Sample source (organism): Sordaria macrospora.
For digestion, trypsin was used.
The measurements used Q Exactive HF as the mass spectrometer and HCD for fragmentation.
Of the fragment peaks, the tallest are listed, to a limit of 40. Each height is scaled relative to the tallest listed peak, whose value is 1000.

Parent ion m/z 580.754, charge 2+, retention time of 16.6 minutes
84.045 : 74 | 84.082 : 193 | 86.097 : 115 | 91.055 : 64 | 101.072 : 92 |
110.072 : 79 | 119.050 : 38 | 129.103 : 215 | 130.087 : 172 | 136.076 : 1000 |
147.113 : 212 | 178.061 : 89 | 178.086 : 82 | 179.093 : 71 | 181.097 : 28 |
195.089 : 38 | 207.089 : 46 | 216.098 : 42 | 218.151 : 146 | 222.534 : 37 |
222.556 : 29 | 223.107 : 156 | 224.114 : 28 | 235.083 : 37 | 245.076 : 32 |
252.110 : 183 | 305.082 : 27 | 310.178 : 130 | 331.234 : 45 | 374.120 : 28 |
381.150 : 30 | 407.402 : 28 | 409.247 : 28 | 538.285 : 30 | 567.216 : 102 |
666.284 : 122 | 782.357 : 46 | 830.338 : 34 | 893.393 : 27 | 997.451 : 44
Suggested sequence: YSQEDEVYK
Confidence: highly likely, 90%
Modified residues: none
Backbone bonds with an ion: 6 of 8
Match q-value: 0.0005
Source protein: NAD-dependent epimerase/dehydratase domain-containing protein (SMACR_05176, A0A8S8ZSL4)
Residues: 94-102
Precursor neutral mass: 1159.493 Da
Identified fragments: 84.045 E-H2O immonium; 84.082 K-NH3 immonium; 101.072 Q immonium; 129.103 y1-H2O; 130.087 y1-NH3; 136.076 Y immonium; 147.113 y1; 216.098 int SQ; 223.107 a2; 245.076 int ED; 310.178 y2; 374.120 int EDE; 409.247 y3; 538.285 y4; 782.357 y6; 893.393 y7-NH3; 997.451 y8